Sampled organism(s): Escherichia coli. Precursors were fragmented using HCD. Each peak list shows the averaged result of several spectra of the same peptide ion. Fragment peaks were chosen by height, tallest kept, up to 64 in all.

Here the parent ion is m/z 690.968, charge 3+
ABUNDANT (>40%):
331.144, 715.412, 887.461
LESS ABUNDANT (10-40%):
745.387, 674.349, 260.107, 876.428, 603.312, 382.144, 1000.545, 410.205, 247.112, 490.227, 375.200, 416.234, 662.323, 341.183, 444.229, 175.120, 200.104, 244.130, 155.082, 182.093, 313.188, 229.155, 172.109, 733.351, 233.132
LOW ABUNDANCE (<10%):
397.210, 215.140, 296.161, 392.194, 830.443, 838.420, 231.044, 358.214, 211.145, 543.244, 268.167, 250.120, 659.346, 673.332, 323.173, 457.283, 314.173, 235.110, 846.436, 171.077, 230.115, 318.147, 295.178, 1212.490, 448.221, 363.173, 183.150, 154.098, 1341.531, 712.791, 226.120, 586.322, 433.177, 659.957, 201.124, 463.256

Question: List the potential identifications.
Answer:
1) QAITSAGTGC[Glutathione]MAALDAER (confidence 99%)

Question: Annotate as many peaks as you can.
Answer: y1 +R 175.120; y3 +AE 375.200; y4 +D 490.227; y5 +L 603.312; y6 +A 674.349; y7 +A 745.387; y8 +M 876.428; y10 +GC[Glutathione] 1341.531; b2 +QA 200.104; b3 +I 313.188; y11-H2O 2+ 712.791; b2-H2O 182.093; b3-H2O 295.178; b3-NH3 296.161; b4-NH3 397.210; a2 172.109; internal AGT 230.115